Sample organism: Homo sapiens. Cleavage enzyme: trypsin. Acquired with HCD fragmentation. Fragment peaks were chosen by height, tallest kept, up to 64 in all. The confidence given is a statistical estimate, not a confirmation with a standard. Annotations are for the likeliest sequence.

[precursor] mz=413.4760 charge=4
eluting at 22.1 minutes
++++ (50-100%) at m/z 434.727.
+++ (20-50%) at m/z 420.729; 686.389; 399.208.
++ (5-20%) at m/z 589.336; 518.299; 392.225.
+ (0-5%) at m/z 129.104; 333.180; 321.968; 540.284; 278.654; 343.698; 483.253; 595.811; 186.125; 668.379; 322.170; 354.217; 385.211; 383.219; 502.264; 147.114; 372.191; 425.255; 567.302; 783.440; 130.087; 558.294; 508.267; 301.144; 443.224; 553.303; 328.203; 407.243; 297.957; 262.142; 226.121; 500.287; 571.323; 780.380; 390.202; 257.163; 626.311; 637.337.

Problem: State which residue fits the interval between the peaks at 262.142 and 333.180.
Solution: gap=71.038; residue=alanine (A); residue mass=71.037

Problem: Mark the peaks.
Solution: y_1 +K at 147.114, y_2 +D at 262.142, y_3 +A at 333.180, y_5 +GK at 518.299, y_6 +A at 589.336, y_7 +P at 686.389, y_7++ at 343.698, y_8 +P at 783.440, y_8++ at 392.225, b_4++ at 278.654, b_5++ +S at 322.170, b_7++ +PG at 399.208, b_8++ +A at 434.727, b_9++ +P at 483.253, b_11++ +PA at 567.302, b_12++ +G at 595.811, b_15+++ +KAD at 502.264, y_1-H2O at 129.104, y_1-NH3 at 130.087, y_5-H2O at 500.287, y_6-H2O at 571.323, y_7-H2O at 668.379, y_8-H2O++ at 383.219, b_5-NH3 at 626.311, b_7-NH3 at 780.380, b_7-H2O++ at 390.202, b_11-H2O++ at 558.294, GK internal at 186.125, PGA internal at 226.121, AGK internal at 257.163, AGKA internal at 328.203, PAGK internal at 354.217, GKAD internal at 372.191, PAGKA internal at 425.255, PAGKAD internal at 540.284

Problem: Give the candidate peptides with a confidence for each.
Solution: RRNESPGAPPAGKADK 99%

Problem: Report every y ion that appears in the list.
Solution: y1, y2, y3, y5, y6, y7 and y8.

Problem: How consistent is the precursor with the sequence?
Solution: Theoretical m/z = 413.4722, thus error = +9.1 ppm.